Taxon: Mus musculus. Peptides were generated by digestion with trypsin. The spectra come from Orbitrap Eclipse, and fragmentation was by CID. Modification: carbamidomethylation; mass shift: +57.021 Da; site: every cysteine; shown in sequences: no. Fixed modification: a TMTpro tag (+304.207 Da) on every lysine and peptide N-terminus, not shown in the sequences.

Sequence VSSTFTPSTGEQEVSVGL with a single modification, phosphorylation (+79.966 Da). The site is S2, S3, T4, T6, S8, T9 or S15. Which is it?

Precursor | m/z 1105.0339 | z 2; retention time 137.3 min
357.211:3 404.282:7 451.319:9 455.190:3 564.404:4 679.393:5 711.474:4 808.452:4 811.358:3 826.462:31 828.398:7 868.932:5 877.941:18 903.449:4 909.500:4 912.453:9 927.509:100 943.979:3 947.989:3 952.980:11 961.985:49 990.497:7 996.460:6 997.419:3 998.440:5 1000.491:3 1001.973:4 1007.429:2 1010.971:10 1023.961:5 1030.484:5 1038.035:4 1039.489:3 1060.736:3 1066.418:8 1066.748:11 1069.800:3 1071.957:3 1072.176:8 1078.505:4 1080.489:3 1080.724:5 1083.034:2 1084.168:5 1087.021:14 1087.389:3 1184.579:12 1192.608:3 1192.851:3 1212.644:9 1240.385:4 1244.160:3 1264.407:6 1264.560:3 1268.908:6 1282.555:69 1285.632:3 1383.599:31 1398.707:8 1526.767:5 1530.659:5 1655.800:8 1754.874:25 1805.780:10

There is a fit between b_9 at 1212.644, b_13 at 1655.800 and b_14 at 1754.874 and S15, and none between b_9 at 1212.644, b_13 at 1655.800 and b_14 at 1754.874 and T9. b_9 at 1212.644, b_13 at 1655.800 and b_14 at 1754.874 will fit S15 but will not fit S8. The assignment to S15 agrees with b_6 at 927.509, y_12 at 1282.555 and b_14 at 1754.874, while the assignment to T6 does not. VSSTFTPSTGEQEVS(ph)VGL, with S15 as the site.

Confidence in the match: very high, 99%
Labelled peaks: {"357.211": "y_4-H3PO4", "404.282": "b_1", "455.190": "y_4", "679.393": "b_4", "808.452": "b_5-H2O", "811.358": "y_7", "826.462": "b_5", "909.500": "b_6-H2O", "927.509": "b_6", "997.419": "y_9", "1000.491": "y_10-H3PO4", "1184.579": "y_12-H3PO4", "1212.644": "b_9", "1282.555": "y_12", "1285.632": "y_13-H3PO4", "1383.599": "y_13", "1398.707": "b_11", "1526.767": "b_12", "1530.659": "y_14", "1655.800": "b_13", "1754.874": "b_14", "1805.780": "y_17"}